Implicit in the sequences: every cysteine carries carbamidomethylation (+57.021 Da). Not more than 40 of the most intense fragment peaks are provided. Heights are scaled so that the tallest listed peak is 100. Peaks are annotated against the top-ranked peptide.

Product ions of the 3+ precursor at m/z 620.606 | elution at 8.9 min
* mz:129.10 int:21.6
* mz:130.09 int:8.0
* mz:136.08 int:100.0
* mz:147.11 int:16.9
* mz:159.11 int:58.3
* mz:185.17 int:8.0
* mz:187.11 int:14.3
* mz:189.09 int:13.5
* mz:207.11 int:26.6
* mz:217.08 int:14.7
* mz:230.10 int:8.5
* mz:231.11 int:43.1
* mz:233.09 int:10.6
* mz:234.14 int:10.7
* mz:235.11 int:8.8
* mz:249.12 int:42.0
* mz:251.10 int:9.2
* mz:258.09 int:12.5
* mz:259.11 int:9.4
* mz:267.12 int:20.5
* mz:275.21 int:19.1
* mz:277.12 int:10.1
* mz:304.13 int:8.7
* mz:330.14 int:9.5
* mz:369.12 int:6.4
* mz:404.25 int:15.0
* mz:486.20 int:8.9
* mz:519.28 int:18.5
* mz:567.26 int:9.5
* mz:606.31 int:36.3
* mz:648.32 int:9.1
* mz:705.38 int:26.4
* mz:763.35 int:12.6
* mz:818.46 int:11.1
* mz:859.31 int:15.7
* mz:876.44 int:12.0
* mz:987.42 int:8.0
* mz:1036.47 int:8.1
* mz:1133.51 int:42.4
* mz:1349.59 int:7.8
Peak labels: y1 +K 147.11 | y2 +K 275.21 | y4 +ED 519.28 | y5 +E 648.32 | y6 +D 763.35 | y7 +L 876.44 | y8 +C 1036.47 | y9 +P 1133.51 | y9(2+) 567.26 | y11 +SE 1349.59 | b2 +EF 277.12 | y1-18 129.10 | y1-17 130.09 | y3-17(2+) 187.11 | b2-18 259.11 | b3-18 330.14 | a2 249.12 | int SE-28 189.09 | int AY-28 207.11 | int SE 217.08 | int PC-28 230.10 | int YS-18 233.09 | int AY 235.11 | int YS 251.10 | int PC 258.09 | int PCLD 486.20 | imm Y 136.08
Peptide: EFAYSEPCLDEEDKK (confidence 98%)
Share of listed intensity explained: 64%; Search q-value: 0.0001; Precursor neutral mass: 1858.796 Da; Order not shown by the fragments: E1-F2, A3-Y4, S5-E6, E12-D13

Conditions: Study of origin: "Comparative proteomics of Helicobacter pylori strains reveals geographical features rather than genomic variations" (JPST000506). Conditions of this sample: organism: Helicobacter pylori. Peptides were generated by digestion with trypsin.